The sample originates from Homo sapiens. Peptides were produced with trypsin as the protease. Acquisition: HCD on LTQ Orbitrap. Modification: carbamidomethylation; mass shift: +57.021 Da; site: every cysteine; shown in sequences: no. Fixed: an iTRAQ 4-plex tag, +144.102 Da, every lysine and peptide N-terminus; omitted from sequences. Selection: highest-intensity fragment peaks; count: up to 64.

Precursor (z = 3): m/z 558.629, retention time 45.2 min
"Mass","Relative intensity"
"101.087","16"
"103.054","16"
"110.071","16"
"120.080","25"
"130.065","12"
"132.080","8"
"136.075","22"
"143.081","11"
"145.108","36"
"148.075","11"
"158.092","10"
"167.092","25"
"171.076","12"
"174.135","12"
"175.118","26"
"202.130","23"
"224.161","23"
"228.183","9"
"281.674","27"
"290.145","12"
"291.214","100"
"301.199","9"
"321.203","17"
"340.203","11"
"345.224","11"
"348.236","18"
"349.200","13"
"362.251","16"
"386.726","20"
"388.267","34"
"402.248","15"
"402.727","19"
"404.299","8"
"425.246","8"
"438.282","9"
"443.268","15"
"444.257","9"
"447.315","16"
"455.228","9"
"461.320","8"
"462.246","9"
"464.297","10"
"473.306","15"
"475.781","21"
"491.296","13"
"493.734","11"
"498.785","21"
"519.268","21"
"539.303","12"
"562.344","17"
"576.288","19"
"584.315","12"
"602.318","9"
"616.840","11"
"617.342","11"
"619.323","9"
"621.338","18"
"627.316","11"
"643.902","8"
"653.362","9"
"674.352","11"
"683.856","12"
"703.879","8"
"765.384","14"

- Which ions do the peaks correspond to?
  291.21 [y1 +K] | 447.32 [y2 +R] | 224.16 [y2++] | 562.34 [y3 +D] | 281.67 [y3++] | 627.32 [y10++] | 683.86 [y11++ +L] | 621.34 [b4] | 464.30 [a3] | 120.08 [imm F] | 136.08 [imm Y] | 145.11 [whole tag]

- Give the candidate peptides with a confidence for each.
  YLAEFATGN[Deamidated]DRK, probability 0.98

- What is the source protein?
  14-3-3 protein epsilon (YWHAE, P62258), residues 131 to 142.

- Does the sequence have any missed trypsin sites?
  1 left uncut: after R11.

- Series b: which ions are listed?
  b4.